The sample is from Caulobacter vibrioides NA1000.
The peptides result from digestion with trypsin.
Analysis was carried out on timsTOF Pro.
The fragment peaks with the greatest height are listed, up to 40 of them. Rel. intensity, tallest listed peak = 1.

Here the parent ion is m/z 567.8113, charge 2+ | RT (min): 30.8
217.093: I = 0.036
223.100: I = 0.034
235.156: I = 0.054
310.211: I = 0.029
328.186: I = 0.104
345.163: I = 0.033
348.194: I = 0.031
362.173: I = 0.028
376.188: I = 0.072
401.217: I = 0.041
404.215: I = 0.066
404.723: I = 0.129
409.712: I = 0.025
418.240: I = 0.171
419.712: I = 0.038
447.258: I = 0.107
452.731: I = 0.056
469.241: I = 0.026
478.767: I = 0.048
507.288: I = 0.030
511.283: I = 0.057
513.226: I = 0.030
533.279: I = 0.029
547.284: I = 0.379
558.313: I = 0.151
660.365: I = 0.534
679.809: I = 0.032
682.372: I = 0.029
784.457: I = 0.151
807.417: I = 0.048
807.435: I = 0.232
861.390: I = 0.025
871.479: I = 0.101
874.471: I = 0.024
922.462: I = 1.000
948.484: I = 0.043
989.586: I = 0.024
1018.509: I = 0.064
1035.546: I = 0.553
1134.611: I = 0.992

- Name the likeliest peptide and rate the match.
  {"VLDFIEKDR": "99%"}

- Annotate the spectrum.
  y7 at 922.462 | precursor at 1134.611 | y8 at 1035.546 | y5 at 660.365 | y4 at 547.284 | y6 at 807.435 | y3 at 418.240 | b3 at 328.186 | int. LDF at 376.188 | y8-NH3 at 1018.509 | y7-H2O++ at 452.731 | y3-NH3 at 401.217

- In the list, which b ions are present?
  b3.